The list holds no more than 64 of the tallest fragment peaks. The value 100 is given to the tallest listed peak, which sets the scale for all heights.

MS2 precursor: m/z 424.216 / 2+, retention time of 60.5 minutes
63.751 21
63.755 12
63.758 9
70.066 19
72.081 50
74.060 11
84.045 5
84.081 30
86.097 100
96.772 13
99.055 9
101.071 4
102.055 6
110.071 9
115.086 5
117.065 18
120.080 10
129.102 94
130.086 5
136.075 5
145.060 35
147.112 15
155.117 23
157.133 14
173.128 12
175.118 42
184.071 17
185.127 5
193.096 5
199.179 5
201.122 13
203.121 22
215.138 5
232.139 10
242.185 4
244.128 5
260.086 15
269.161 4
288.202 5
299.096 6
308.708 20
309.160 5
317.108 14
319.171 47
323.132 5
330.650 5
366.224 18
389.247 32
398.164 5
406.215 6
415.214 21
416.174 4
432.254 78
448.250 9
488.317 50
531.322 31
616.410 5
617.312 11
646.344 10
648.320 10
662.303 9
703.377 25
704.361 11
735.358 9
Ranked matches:
* GSGDVISGR - 99%
Mods: none; Monoisotopic mass: 846.4195 Da; Matched intensity: 49%; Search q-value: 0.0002; Residues the ladder does not order: G1-S2
Ion assignments:
y1 175.118
y2 232.139
y3 319.171
y4 432.254
y5 531.322
y6 646.344
y7 703.377
b2 145.060
b4 317.108
b5 416.174
b3-18 184.071
b4-18 299.096
b5-18 398.164
a2 117.065
prec-18(2+) 415.214
internal IS-28 173.128
internal IS 201.122
internal SGD 260.086
imm(V) 72.081
imm(L/I) 86.097

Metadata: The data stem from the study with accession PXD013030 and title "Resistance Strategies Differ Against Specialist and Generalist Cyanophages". Recorded for this sample: organism: Synechococcus; treatment: cyanophage infection. The proteins underwent trypsin digestion. Tandem mass spectra were obtained on Q Exactive by means of HCD fragmentation.